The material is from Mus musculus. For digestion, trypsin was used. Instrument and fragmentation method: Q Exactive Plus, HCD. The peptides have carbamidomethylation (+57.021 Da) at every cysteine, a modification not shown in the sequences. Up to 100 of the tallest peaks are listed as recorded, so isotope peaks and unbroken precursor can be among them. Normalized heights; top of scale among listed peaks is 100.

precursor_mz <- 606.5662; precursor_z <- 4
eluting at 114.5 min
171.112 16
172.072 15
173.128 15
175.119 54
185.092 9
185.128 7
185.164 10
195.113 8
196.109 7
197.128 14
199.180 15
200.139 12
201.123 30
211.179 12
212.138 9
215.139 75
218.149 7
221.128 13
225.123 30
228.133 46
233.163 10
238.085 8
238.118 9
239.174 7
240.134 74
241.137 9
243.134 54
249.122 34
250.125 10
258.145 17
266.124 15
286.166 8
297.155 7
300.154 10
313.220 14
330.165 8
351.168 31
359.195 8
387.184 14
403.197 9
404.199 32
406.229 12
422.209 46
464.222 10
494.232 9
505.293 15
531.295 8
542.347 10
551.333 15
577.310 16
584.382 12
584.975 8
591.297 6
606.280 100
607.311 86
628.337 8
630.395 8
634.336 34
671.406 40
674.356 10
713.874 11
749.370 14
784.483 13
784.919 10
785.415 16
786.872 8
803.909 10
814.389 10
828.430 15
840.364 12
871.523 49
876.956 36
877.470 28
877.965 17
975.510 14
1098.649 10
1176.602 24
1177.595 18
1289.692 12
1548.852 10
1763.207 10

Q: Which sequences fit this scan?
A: GSLELGNPSAAHLGDELKEVSTAK
ID confidence: 99%

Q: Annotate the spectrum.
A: 200.139 y2-H2O; 201.123 y2-NH3; 218.149 y2; 240.134 b3-H2O; 241.137 b3-H2O iso1; 258.145 b3; 300.154 int(ELG); 330.165 int(SLE); 387.184 b4; 406.229 y4; 464.222 int(PSAAH); 505.293 y5; 577.310 int(PSAAHL); 584.975 y17+++; 634.336 y6; 713.874 y13++; 784.919 y15++; 785.415 y15++ iso1; 828.430 y16++; 876.956 y17++; 1176.602 y11; 1177.595 y11 iso1; 1289.692 y12

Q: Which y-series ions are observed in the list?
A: y2, y4, y5, y6, y11, y12, y13, y15, y16 and y17.

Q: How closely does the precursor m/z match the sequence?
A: theoretical_mz=606.5658; error=+0.7 ppm.

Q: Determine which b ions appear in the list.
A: b3 and b4.

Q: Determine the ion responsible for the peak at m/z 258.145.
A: It is b3 at m/z 258.145: the first 3 residues (GSL), charge 1+.